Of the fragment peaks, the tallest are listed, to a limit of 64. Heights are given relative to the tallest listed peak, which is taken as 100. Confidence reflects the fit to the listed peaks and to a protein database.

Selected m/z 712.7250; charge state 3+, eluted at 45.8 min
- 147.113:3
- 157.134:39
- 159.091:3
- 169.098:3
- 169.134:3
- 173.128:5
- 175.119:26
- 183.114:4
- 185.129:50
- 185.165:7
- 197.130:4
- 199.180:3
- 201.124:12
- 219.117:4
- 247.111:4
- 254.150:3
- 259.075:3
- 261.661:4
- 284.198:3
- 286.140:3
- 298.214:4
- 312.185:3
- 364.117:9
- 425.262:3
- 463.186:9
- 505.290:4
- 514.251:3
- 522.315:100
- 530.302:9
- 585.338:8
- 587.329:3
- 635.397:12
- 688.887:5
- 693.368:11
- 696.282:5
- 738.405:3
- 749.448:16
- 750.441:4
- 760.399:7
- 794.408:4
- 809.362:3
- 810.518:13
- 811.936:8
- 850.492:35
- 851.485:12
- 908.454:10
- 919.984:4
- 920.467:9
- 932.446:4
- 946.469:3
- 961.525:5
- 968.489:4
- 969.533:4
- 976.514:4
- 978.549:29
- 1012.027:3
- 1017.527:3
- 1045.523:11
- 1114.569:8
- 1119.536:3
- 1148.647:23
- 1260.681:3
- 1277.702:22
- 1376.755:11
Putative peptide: IALSEM(ox)VVEGIQTNIPLHR
Confidence: confident
Chemical formula: C93H158N26O29S
Precursor error: +5.8 ppm
Matched intensity: 75%
Bonds covered: 15 of 18
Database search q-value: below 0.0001
Order taken from the database: S4-E5, M6-V7, L17-H18
Peaks accounted for: 157.134 -> a2, 173.128 -> int(LS-CO), 175.119 -> y1, 183.114 -> int(LS-H2O), 185.129 -> b2, 201.124 -> int(LS), 219.117 -> int(M(ox)V-CO), 247.111 -> int(M(ox)V), 261.661 -> y4++, 286.140 -> int(VEG), 298.214 -> b3, 364.117 -> int(SEM(ox)), 425.262 -> y3, 463.186 -> int(SEM(ox)V), 505.290 -> y4-NH3, 522.315 -> y4, 635.397 -> y5, 688.887 -> y12++, 749.448 -> y6, 760.399 -> b7, 811.936 -> y14++, 850.492 -> y7, 919.984 -> y16++, 961.525 -> y8-NH3, 976.514 -> y17++, 978.549 -> y8, 1012.027 -> y18++, 1017.527 -> a10, 1045.523 -> b10, 1148.647 -> y10, 1260.681 -> y11-NH3, 1277.702 -> y11, 1376.755 -> y12

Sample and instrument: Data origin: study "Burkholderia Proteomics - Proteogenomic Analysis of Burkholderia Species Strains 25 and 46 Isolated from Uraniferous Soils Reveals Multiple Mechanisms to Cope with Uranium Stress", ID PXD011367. Biological source: Burkholderia sp. H5.7(2011). Conditions of this sample: strain: SRS-46; genome: SAMN08567954; material: cells; treatment: untreated (no uranium); dose: 0 µM uranium; time: 1 day; medium: 4 M medium with 0.04% yeast extract. The peptides come from proteins digested with trypsin. Instrument for these spectra: Q Exactive.